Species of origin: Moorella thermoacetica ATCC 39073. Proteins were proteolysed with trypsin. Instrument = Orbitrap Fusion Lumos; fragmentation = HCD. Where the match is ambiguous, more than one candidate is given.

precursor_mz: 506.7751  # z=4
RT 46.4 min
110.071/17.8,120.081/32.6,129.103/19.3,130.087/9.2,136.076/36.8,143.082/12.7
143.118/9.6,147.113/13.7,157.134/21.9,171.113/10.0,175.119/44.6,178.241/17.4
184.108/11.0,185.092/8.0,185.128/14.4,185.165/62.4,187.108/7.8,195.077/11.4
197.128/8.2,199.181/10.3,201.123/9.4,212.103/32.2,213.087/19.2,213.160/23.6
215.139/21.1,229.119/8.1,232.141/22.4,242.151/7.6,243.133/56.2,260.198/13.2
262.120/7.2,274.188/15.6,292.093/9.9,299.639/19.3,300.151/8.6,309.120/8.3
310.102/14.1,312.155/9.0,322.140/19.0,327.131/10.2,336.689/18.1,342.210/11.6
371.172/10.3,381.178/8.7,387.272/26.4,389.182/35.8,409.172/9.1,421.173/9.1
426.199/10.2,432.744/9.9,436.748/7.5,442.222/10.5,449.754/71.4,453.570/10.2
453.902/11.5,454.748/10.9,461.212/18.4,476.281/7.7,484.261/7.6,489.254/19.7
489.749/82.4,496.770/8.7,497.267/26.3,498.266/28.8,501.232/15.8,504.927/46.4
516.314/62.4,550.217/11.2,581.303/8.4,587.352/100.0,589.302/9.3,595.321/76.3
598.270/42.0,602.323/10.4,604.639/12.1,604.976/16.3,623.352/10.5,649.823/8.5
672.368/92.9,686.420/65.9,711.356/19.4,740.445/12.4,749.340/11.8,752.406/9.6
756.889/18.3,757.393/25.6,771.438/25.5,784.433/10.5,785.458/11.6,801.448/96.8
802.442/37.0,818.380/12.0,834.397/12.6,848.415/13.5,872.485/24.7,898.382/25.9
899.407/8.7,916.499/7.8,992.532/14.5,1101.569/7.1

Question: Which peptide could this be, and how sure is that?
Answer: VLALDPGHQTPALIHNDGR - 99%

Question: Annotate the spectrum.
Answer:
110.071  H immonium
175.119  y1
185.165  a2
213.160  b2
232.141  y2
299.639  y5 2+
453.570  y12 3+
453.902  y12 3+ iso1
461.212  y4
496.770  y9 2+
504.927  y14 3+
598.270  y5
604.639  y17 3+
604.976  y17 3+ iso1
711.356  y6
756.889  y14 2+
757.393  y14 2+ iso1
992.532  y9
Further peaks fit a co-eluting peptide: NPDVAELVR, charge 2, m/z 506.77; its peaks: b2 212.103, y2 274.188, b3 327.131, y3 387.272, b4 426.199, y4 516.314, y5 587.352, y6 686.420, y7 801.448